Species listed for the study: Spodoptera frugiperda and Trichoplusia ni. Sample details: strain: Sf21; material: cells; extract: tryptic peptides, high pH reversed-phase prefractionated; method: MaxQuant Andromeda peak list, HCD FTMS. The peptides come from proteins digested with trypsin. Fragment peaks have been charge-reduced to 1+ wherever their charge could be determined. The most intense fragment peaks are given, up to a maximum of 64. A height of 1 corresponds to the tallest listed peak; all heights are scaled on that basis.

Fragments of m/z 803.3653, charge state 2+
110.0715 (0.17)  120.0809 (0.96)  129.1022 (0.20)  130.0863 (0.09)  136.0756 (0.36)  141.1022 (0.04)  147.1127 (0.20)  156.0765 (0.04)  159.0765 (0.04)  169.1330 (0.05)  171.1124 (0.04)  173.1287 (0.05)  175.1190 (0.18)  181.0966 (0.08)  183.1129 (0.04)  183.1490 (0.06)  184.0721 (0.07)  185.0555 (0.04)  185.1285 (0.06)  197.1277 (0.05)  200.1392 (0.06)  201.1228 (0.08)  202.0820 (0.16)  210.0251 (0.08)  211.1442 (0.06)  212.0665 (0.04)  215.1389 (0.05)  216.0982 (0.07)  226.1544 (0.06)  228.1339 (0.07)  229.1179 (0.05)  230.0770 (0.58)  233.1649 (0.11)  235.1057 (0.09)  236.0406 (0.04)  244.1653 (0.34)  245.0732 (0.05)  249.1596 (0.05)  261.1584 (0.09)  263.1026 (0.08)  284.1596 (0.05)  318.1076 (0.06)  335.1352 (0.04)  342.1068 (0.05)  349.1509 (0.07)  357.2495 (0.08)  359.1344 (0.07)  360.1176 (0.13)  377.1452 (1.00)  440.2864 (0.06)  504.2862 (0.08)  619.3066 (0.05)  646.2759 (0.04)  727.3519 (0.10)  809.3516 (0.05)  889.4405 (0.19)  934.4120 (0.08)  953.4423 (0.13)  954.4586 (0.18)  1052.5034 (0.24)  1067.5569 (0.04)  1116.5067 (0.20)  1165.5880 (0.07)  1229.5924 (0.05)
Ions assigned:
m/z 147.11: y1
m/z 244.17: y2
m/z 357.25: y3
m/z 504.29: y4
m/z 619.31: y5
m/z 953.44: y8
m/z 1116.51: y9
m/z 1229.59: y10
m/z 230.08: b2
m/z 377.15: b3
m/z 129.10: y1-18
m/z 130.09: y1-17
m/z 226.15: y2-18
m/z 440.29: y4-64
m/z 889.44: y8-64
m/z 1052.50: y9-64
m/z 1165.59: y10-64
m/z 212.07: b2-18
m/z 359.13: b3-18
m/z 360.12: b3-17
m/z 202.08: a2
m/z 349.15: a3
m/z 183.15: int. LP-28
m/z 211.14: int. LP
m/z 233.16: int. FL-28
m/z 235.11: int. DF-28
m/z 261.16: int. FL
m/z 263.10: int. DF
m/z 335.14: int. YGN
m/z 120.08: immonium F
m/z 136.08: immonium Y
Candidate: NDFLYGNYDM[+15.9949]LPK - 99%
Molecular formula: C73H104N16O23S
Calculated mass: 1604.7181 Da